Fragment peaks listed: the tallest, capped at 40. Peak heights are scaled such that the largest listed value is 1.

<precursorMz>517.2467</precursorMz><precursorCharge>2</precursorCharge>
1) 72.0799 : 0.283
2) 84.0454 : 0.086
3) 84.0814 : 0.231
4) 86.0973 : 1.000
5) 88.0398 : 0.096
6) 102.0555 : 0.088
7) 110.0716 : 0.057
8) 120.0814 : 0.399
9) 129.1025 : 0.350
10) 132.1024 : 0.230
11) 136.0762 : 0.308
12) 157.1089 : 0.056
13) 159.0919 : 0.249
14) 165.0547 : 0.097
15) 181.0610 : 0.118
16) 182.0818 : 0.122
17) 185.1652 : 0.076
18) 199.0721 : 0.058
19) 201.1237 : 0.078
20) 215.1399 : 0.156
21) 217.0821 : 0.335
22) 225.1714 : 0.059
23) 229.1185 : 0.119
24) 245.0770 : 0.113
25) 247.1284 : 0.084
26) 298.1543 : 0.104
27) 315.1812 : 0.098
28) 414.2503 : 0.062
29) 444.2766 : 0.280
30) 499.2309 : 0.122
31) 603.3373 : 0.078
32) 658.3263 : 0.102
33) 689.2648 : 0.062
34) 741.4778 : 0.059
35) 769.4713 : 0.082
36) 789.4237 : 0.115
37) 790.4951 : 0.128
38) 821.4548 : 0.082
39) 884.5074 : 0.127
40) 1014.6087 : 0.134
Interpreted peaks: 72.08 (Imm-V) | 84.05 (Imm-E-H2O) | 84.08 (Imm-K-NH3) | 86.10 (Imm-L/I) | 88.04 (a1) | 102.06 (Imm-E) | 132.10 (y1) | 159.09 (Imm-W) | 217.08 (a2) | 229.12 (y2-H2O) | 245.08 (b2) | 247.13 (y2) | 315.18 (internal WK) | 414.25 (internal WKV) | 603.34 (y5) | 658.33 (b5) | 789.42 (y6)
Possible identities:
1. DEWKVEDL	near certain
Modifications: none | Elemental formula: C46H68N10O17 | Backbone bonds with an ion: 5 of 7 | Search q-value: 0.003 | Protein match: F-box only protein 44 (FBXO44, Q9H4M3) | Location: 102-109 | Taxon: Homo sapiens | Precursor neutral mass: 1032.479 Da | Order not shown by the fragments: D1-E2, K4-V5

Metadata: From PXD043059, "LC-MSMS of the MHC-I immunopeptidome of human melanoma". Biological source: Homo sapiens. Conditions of this sample: extract: MHC class I immunoprecipitated peptides. Enzyme: none (no digestion step). Instrument used: orbitrap.